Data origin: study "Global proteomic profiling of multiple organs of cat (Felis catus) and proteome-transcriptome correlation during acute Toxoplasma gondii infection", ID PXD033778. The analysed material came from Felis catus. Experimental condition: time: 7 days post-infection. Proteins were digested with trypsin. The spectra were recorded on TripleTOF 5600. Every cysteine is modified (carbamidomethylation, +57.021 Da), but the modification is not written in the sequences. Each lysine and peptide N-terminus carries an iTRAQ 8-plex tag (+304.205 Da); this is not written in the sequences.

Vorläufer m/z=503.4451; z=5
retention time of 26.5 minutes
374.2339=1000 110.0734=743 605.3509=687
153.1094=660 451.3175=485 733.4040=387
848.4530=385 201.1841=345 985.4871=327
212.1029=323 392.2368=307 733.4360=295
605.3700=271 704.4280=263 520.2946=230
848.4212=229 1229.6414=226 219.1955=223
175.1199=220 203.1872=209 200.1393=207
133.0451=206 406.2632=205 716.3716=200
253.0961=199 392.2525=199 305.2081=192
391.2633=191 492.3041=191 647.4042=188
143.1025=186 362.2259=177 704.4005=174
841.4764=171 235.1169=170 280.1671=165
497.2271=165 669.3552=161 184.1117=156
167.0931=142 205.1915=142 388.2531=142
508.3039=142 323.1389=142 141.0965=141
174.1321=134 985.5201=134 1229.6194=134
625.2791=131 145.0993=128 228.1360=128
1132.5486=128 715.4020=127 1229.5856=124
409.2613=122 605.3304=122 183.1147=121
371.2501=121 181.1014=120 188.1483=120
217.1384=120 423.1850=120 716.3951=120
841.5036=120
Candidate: SQPNLDTCPFHDQPHLM(+15.99)R (0.45); something unlisted (0.55)
Annotation: 110.0734 [imm. H], 175.1199 [y1], 392.2525 [b1], 492.3041 [a2], 520.2946 [b2], 605.3509 [y5-CH4SO], 669.3552 [y5], 1229.6194 [y10-CH4SO]